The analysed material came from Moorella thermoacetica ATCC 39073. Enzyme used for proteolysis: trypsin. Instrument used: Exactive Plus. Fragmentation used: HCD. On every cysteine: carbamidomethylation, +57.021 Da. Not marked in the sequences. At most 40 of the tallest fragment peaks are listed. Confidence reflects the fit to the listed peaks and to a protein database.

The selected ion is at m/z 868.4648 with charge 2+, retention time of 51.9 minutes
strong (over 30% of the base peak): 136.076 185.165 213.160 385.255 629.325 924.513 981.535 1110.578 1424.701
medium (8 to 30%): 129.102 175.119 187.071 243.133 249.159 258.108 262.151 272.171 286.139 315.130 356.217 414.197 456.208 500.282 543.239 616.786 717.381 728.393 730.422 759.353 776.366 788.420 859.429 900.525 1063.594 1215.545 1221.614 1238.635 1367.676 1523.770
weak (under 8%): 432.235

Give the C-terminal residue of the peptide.
R = arginine.

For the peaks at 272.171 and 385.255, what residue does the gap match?
Delta = 113.084; match: leucine or isoleucine (L/I) (residue mass 113.084).

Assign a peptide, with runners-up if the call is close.
* IVVGEQEGPVVEDLPR	99%

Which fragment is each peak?
175.12 y1, 185.17 a2, 187.07 int. GE, 213.16 b2, 258.11 int. EQ, 272.17 y2, 286.14 int. VGE, 315.13 int. GEQ, 385.26 y3, 414.20 int. VGEQ, 500.28 y4, 629.33 y5, 728.39 y6, 924.51 y8, 981.54 y9, 1110.58 y10, 1221.61 y11-NH3, 1238.64 y11, 1367.68 y12, 1424.70 y13, 1523.77 y14

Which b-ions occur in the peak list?
b2.

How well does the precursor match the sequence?
The theoretical m/z is 868.4649, which gives an error of -0.1 ppm.

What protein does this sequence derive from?
tRNA-2-methylthio-N(6)-dimethylallyladenosine synthase (miaB, Q2RJG3), residues 130 to 145; the same sequence is also encoded elsewhere (other genes: 2).